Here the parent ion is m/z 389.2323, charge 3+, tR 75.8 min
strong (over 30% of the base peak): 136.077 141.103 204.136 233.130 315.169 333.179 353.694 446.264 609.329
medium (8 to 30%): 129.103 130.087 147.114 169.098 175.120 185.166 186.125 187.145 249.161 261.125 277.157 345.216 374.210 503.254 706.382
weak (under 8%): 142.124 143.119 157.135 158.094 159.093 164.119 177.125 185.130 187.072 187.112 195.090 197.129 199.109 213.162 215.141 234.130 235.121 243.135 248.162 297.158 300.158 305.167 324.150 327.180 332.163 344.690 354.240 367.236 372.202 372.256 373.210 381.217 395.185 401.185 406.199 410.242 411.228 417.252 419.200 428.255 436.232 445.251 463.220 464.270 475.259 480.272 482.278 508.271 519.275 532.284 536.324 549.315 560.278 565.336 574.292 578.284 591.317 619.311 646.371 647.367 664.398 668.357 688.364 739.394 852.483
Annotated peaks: 129.103 [y1-H2O] | 130.087 [y1-NH3] | 147.114 [y1] | 159.093 [W immonium] | 185.166 [a2] | 213.162 [b2] | 233.130 [y4-NH3(2+)] | 248.162 [y2] | 345.216 [y3] | 464.270 [y4-H2O] | 482.278 [y4] | 668.357 [y5] | 739.394 [y6] | 852.483 [y7]
Matches:
1. VLTLAWHPTK - very likely, 90%
PTMs: none
Molecular formula: C56H88N14O13
Monoisotopic mass: 1164.6655 Da
Precursor mass error: +8.2 ppm
Bonds covered: 8 of 9
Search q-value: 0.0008
Source protein: Gem-associated protein 5 (A0A8R2DLY2)
Position in protein: 572-581
Species: Bombyx mori
Residues the ladder does not order: V1-L2

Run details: The sample originates from Bombyx mori. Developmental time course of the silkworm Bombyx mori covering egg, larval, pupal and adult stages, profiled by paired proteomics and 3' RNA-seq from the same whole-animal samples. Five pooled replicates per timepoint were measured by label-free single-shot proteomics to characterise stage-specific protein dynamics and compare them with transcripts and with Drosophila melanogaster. Proteolysis was carried out with trypsin. MS instrument: Orbitrap Exploris 480 | fragmentation: HCD.